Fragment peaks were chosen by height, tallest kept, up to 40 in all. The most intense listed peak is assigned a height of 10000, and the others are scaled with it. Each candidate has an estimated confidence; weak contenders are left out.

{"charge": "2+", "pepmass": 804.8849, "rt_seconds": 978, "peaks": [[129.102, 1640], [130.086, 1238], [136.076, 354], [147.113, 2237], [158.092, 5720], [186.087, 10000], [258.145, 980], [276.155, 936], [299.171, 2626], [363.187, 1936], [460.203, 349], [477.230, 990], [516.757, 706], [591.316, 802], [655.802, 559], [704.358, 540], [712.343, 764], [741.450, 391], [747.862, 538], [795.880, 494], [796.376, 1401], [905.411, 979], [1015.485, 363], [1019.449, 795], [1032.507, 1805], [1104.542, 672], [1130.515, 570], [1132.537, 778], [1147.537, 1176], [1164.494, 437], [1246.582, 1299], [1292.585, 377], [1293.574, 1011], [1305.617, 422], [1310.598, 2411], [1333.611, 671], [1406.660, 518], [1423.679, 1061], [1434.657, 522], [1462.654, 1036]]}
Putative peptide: [+57.0215]-GAIYDGRDNLNSEK (90%)
Modifications: carbamidomethylation on the N-terminus
Elemental formula: C66H105N21O26
Calculated mass: 1607.7540 Da
Precursor mass error: +0.8 ppm
Matched intensity: 97%
Bonds covered: 11 of 13
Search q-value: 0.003
Protein match: Malic protein NAD-binding protein (Cthe_0344, A3DCA3)
Protein's organism: Acetivibrio thermocellus
Measured neutral mass: 1607.755 Da
Identified fragments:
m/z 129.102: y1-H2O+
m/z 130.086: y1-NH3+
m/z 136.076: imm. Y
m/z 147.113: y1+
m/z 158.092: a2+
m/z 186.087: b2+
m/z 258.145: y2-H2O+
m/z 276.155: y2+
m/z 299.171: b3+
m/z 363.187: y3+
m/z 460.203: y4-NH3+
m/z 477.230: y4+
m/z 516.757: y9++
m/z 655.802: y11++
m/z 704.358: y6+
m/z 712.343: y12++
m/z 747.862: y13++
m/z 795.880: prec-H2O++
m/z 796.376: prec-NH3++
m/z 905.411: b8+
m/z 1015.485: y9-NH3+
m/z 1019.449: b9+
m/z 1032.507: y9+
m/z 1104.542: a10+
m/z 1130.515: y10-NH3+
m/z 1132.537: b10+
m/z 1147.537: y10+
m/z 1246.582: b11+
m/z 1292.585: y11-H2O+
m/z 1293.574: y11-NH3+
m/z 1305.617: a12+
m/z 1310.598: y11+
m/z 1333.611: b12+
m/z 1406.660: y12-NH3+
m/z 1423.679: y12+
m/z 1434.657: a13+
m/z 1462.654: b13+

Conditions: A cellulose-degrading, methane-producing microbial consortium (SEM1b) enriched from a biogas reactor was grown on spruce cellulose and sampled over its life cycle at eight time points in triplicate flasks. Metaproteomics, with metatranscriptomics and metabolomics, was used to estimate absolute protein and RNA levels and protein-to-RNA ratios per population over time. Sample conditions: organism: SEM1b microbial consortium (Ruminiclostridium thermocellum, Coprothermobacter proteolyticus, Methanothermobacter thermautotrophicus and others); material: cells from culture; medium: spruce cellulose medium; time: 23 h. Proteolysis was carried out with trypsin. Instrument: Q Exactive, HCD.